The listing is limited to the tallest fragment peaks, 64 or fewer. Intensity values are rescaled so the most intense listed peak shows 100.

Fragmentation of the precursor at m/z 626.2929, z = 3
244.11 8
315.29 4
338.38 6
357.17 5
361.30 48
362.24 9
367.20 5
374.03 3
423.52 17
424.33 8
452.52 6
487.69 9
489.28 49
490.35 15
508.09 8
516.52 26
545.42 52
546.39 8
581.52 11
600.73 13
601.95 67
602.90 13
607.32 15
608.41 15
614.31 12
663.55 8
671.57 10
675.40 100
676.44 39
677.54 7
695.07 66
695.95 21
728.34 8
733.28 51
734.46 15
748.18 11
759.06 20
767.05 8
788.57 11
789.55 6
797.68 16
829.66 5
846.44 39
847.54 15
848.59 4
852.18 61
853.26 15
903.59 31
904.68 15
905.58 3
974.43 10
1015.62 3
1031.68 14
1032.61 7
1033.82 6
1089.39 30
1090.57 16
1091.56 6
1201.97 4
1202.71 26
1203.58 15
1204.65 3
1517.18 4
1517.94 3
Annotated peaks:
y2: 361.30
y3: 489.28
y4: 675.40
y4++: 338.38
y5: 788.57
y6: 903.59
y6++: 452.52
y7: 1031.68
y7++: 516.52
y9++: 608.41
b6: 733.28
b7: 846.44
b7++: 423.52
b8: 974.43
b8++: 487.69
b9: 1089.39
b9++: 545.42
b10: 1202.71
b10++: 601.95
b11++: 695.07
b12++: 759.06
b13++: 852.18
y2 isotope: 362.24
y3 isotope: 490.35
y4 isotope: 676.44
b6 isotope: 734.46
y5 isotope: 789.55
b7 isotope: 847.54
y6 isotope: 904.68
y7 isotope: 1032.61
b9 isotope: 1090.57
b10 isotope: 1203.58
Hits:
1) [Carbamidomethyl]-MTDQEAIQDLWQWR, 0.45
2) MTDQE[Carbamidomethyl]AIQDLWQWR, 0.15
3) MTD[Carbamidomethyl]QEAIQDLWQWR, 0.10
4) M[Carbamidomethyl]TDQEAIQDLWQWR, 0.05
5) other, 0.25
The peaks do not settle the modification site.
Observed mass: 1875.857 Da

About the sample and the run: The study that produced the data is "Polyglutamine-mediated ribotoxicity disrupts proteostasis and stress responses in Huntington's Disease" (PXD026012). The study covers Homo sapiens and Mus musculus. Recorded for this sample: method: CID, ion trap MS/MS peak list (MaxQuant). The peptides come from proteins digested with trypsin. Fragment tolerance: 0.5 m/z.